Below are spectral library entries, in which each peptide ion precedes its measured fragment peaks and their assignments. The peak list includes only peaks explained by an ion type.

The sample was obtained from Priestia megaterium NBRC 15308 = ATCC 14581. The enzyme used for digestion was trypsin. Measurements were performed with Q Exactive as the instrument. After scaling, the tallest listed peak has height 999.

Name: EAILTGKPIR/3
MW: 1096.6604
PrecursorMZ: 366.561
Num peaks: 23
84.045 38 E-18 immonium
84.081 85 K-17 immonium
86.097 999 L/I immonium
102.055 13 a1
173.092 11 a2
175.119 83 y1
183.076 30 b2-18
186.123 62 int. GK
187.144 31 int. LT-28
193.131 13 y3^2+
197.128 11 int. LT-18
215.138 19 int. LT
287.170 11 int. TGK
288.202 14 y2
296.160 16 b3-18
368.227 15 y3-17
385.255 299 y3
513.350 38 y4
570.371 126 y5
653.407 20 y6-18
671.418 187 y6
766.493 26 y7-18
784.503 50 y7
How sure: high

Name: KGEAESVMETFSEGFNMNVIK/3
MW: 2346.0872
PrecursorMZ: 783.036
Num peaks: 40
186.124 134 b2
187.071 81 int. GE
201.087 94 int. EA
207.113 59 int. FS-28
214.118 126 int. NV
235.108 82 int. FS
242.185 74 y2-18
246.090 298 int. NM
260.197 478 y2
261.090 233 int. ME
262.119 112 int. FN
274.103 103 int. SEG
297.155 101 b3-18
344.127 236 int. MET-18
359.264 129 y3
360.130 135 int. NMN
362.136 75 int. MET
386.201 117 b4
447.192 56 int. ESVM
459.202 221 int. NMNV
473.307 327 y4
497.233 68 b5-18
515.246 271 b5
584.271 125 b6-18
602.278 150 b6
604.349 225 y5
673.352 97 a7
683.337 250 b7-18
701.347 999 b7
718.391 358 y6
814.379 135 b8-18
832.384 578 b8
865.458 215 y7
922.481 866 y8
943.419 85 b9-18
961.428 490 b9
1051.523 172 y9
1062.475 332 b10
1138.554 355 y10
1209.547 64 b11
How sure: high

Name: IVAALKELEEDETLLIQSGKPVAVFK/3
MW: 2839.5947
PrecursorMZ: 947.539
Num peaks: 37
197.129 138 y3^2+
213.160 441 b2
215.138 88 int. TL
242.149 189 int. IQ
245.076 98 int. ED
256.165 130 int. AAL
268.165 355 int. PVA
284.196 350 b3
294.181 422 y2
327.238 165 a4
355.234 437 b4
367.234 309 int. PVAV
393.248 90 y3
440.320 98 a5
464.288 241 y4
468.318 153 b5
514.301 198 int. PVAVF
596.413 90 b6
606.331 87 b11^2+
660.408 999 y6
707.443 80 b7-18
725.454 191 b7
788.500 83 y7
838.542 350 b8
845.522 364 y8
932.557 666 y9
967.586 192 b9
1042.605 118 y10-18
1043.590 691 y10-17
1060.612 228 y10
1096.627 154 b10
1173.697 725 y11
1286.790 286 y12
1340.691 72 b12
1423.730 624 b13-18
1441.737 131 b13
1554.825 99 b14
How sure: high

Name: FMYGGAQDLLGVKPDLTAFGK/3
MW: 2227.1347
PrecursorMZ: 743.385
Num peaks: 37
186.088 58 int. GGA
186.123 73 y2-18
187.107 97 y2-17
200.103 42 int. AQ
201.123 49 int. DL-28
204.134 172 y2
213.086 65 int. PD
221.092 95 int. YG
229.117 45 int. DL
244.092 80 int. QD
251.121 999 a2
278.113 117 int. YGG
279.116 230 b2
312.155 63 int. DLT-18
315.128 62 int. AQD
326.172 72 int. PDL
330.164 46 int. DLT
349.152 47 int. YGGA
351.202 231 y3
357.175 60 int. QDL
422.241 145 y4
427.219 61 int. PDLT
498.252 70 int. PDLTA
523.287 83 y5
636.372 208 y6
645.326 62 int. PDLTAF
751.400 53 y7
848.449 621 y8
893.982 48 y18^2+
958.530 42 y9-18
976.547 254 y9
1075.618 53 y10
1132.635 451 y11
1245.720 249 y12
1358.803 103 y13
1473.827 42 y14
1950.032 73 y19
How sure: high

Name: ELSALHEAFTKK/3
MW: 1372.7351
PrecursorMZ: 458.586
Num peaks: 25
102.055 66 a1
110.071 485 H immonium
120.081 139 F immonium
129.102 999 y1-18
130.086 330 y1-17
147.113 331 y1
215.139 234 a2
225.123 167 b2-18
275.208 76 y2
312.156 99 b3-18
320.133 83 int. HEA-18
322.187 40 int. ALH
338.147 57 int. HEA
376.255 69 y3
380.193 60 int. LHE
409.220 66 int. SALH
451.229 35 int. ALHE
485.216 44 int. HEAF
594.360 124 y5
705.395 63 y6-18
723.402 163 y6
842.450 68 y7-18
860.461 368 y7
973.545 88 y8
1131.614 75 y10
How sure: high

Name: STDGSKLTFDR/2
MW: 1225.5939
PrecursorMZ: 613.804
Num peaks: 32
86.097 148 L/I immonium
112.087 71 R-17 immonium
120.081 63 F immonium
145.060 38 int. GS
157.110 30 y1-18
158.092 98 y1-17
161.092 191 a2
171.076 321 b2-18
173.055 70 int. DG
175.119 999 y1
189.087 100 b2
198.124 53 int. SK-18
216.134 90 int. SK
217.081 53 int. TD
273.118 105 y2-17
286.104 113 b3-18
290.145 59 y2
386.238 30 int. GSKL
390.223 59 y6^2+
420.187 56 y3-17
437.211 132 y3
462.249 64 y8^2+
519.765 60 y9^2+
521.234 39 y4-17
538.262 709 y4
570.286 41 y10^2+
633.332 93 y5-18
651.345 777 y5
779.447 130 y6
866.465 56 y7
923.490 163 y8
1038.504 93 y9
How sure: high